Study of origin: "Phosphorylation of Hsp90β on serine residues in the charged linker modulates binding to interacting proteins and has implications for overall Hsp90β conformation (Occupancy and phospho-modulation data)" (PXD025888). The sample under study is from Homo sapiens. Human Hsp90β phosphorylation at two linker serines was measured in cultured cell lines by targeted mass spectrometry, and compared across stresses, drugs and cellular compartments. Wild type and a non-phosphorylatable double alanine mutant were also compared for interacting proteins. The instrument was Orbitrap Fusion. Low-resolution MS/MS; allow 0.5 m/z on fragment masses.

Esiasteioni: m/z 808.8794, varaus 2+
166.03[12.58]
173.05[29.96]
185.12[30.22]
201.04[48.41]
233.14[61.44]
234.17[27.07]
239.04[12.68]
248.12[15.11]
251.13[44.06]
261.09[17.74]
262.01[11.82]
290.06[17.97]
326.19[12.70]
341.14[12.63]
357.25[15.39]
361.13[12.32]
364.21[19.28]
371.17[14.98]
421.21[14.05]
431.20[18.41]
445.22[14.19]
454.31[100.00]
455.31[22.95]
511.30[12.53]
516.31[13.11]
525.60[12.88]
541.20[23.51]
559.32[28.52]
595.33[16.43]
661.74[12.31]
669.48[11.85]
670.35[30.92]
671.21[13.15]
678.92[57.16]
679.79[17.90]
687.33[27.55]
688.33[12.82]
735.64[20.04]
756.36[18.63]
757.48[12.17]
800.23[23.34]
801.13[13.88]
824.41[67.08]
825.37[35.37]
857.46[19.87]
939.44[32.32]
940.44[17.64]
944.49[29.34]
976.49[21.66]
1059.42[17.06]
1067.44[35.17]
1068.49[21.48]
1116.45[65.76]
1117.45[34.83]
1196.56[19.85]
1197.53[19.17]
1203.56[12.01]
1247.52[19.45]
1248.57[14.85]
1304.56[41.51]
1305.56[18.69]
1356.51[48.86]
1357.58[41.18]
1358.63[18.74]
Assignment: FIC[+57.0215]EQDHQNFLR[+10.0083]
P(correct): 0.99
Monoisotopic mass: 1615.7441 Da; Share of listed intensity explained: 37%; From protein: Heat shock protein 105 kDa (HSPH1, Q92598); Protein positions: 656-667; Organism: Homo sapiens; Neutral mass: 1615.744 Da
Annotated peaks:
* 185.12 = y1
* 233.14 = a2
* 261.09 = b2
* 421.21 = b3
* 445.22 = y3
* 541.20 = y4-18
* 559.32 = y4
* 678.92 = y10(2+)
* 687.33 = y5
* 688.33 = y5 M+1
* 824.41 = y6
* 825.37 = y6 M+1
* 939.44 = y7
* 940.44 = y7 M+1
* 1067.44 = y8
* 1068.49 = y8 M+1
* 1196.56 = y9
* 1356.51 = y10
* 1357.58 = y10 M+1